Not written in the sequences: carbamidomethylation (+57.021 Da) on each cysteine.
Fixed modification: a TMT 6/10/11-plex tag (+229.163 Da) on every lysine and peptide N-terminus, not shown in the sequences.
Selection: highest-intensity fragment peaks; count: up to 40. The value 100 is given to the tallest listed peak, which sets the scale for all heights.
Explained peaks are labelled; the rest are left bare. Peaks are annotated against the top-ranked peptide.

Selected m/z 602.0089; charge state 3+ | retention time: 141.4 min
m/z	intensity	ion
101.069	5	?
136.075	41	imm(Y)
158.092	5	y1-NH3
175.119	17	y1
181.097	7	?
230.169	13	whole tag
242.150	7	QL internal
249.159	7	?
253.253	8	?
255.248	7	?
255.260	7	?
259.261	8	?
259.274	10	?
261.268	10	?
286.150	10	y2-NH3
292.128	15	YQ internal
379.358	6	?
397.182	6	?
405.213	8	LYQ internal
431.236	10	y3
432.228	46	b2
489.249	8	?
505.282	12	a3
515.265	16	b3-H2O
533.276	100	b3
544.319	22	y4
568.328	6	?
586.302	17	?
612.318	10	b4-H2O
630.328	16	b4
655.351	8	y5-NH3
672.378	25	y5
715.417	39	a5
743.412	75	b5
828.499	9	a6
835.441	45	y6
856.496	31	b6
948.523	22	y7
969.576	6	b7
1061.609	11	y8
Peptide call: SDTPILLYQLQQR
Est. probability: 99%
Mods: only the fixed ones
Molecular formula: C78[13C]4H135N20[15N]O24
Precursor mass error: -2.5 ppm
Share of listed intensity explained: 85%
Bond coverage: 10 of 12
Species: Mytilus galloprovincialis
Stretches of unproven order: S1-D2

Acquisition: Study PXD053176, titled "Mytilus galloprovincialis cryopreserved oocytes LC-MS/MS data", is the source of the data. The origin of the sample is Mytilus galloprovincialis. Sample conditions: material: oocytes; multiplexed conditions: seawater control, DMSO 1.5 M, ethylene glycol 1.5 M, each cryoprotectant with flash freezing or monitored slow freezing; fraction: 5. Proteolytic enzyme: trypsin. MS/MS acquired on LTQ Orbitrap Elite.